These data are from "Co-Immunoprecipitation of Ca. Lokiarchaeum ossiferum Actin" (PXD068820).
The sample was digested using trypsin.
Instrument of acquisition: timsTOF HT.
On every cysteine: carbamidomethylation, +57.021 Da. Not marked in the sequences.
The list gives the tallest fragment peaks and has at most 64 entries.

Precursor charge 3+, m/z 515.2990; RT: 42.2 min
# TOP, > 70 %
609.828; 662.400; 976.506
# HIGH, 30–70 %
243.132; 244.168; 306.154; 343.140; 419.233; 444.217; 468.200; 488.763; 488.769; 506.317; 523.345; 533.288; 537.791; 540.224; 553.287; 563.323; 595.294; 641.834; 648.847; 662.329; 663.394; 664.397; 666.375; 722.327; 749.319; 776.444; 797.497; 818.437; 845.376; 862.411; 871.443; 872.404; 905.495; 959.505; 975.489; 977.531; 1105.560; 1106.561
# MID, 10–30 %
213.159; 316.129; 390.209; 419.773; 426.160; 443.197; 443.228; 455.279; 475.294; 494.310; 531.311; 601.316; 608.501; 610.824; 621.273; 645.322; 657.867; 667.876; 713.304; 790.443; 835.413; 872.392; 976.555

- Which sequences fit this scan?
  IVLLEAENPAHIPK
Assignment confidence: high, 99%

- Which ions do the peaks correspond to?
  * 213.159 = b2+
* 244.168 = y2+
* 488.763 = y9++
* 494.310 = y4+
* 553.287 = y10++
* 601.316 = y11-NH3++
* 609.828 = y11++
* 657.867 = y12-NH3++
* 662.400 = y6+
* 666.375 = y12++
* 776.444 = y7+
* 905.495 = y8+
* 959.505 = y9-NH3+
* 976.506 = y9+
* 1105.560 = y10+
* 1106.561 = y10+ M+1

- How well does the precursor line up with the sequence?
  Calc. m/z 515.2996, error -1.2 ppm.

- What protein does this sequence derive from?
  50S ribosomal protein L10e (NEF87_000099, A0ABY6HMU7), residues 170 to 183.

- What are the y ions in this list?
  y2, y4, y6, y7, y8, y9, y10, y11 and y12.

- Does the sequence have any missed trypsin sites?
  None were missed.